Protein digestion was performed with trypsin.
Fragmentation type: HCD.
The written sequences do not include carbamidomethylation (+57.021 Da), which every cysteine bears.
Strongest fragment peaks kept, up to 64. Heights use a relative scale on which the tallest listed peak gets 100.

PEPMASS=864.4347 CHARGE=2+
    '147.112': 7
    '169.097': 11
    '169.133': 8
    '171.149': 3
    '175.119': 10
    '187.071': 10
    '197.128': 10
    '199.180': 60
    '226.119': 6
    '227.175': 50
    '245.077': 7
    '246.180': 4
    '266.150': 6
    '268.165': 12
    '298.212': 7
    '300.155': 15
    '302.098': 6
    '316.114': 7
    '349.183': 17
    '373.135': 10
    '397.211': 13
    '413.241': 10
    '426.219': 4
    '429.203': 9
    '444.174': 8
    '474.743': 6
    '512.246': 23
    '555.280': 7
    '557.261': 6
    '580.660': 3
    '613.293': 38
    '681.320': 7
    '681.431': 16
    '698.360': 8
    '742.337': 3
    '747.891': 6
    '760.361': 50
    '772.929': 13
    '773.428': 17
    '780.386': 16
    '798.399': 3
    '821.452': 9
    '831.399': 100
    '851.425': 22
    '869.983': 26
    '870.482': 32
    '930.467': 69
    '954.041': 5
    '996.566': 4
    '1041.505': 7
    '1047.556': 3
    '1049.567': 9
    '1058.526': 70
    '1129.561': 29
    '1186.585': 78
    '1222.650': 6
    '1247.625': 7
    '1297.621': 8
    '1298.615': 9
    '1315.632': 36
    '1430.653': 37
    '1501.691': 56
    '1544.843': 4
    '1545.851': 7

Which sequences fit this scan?
LLADEGAQVAFTYSSR (confidence 99%)

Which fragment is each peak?
175.12 (y(1)), 187.07 (int. AD), 199.18 (a(2)), 227.18 (b(2)), 245.08 (int. DE), 298.21 (b(3)), 300.16 (int. LAD), 302.10 (int. DEG), 316.11 (int. ADE), 349.18 (y(3)), 373.14 (int. ADEG), 413.24 (b(4)), 512.25 (y(4)), 613.29 (y(5)), 760.36 (y(6)), 780.39 (b(8)-H2O), 798.40 (b(8)), 831.40 (y(7)), 930.47 (y(8)), 1041.51 (y(9)-NH3), 1058.53 (y(9)), 1129.56 (y(10)), 1186.59 (y(11)), 1297.62 (y(12)-H2O), 1298.62 (y(12)-H2O isotope), 1315.63 (y(12)), 1430.65 (y(13)), 1501.69 (y(14))
Probable second peptide in the scan: VVPGAPASEAVAPVAEVPAPPPPKPEPSMPPAAVVK [z=4] - 147.11 (y(1)), 246.18 (y(2)), 681.43 (y(7)), 1049.57 (b(12)), 1222.65 (y(12)), 1544.84 (y(15))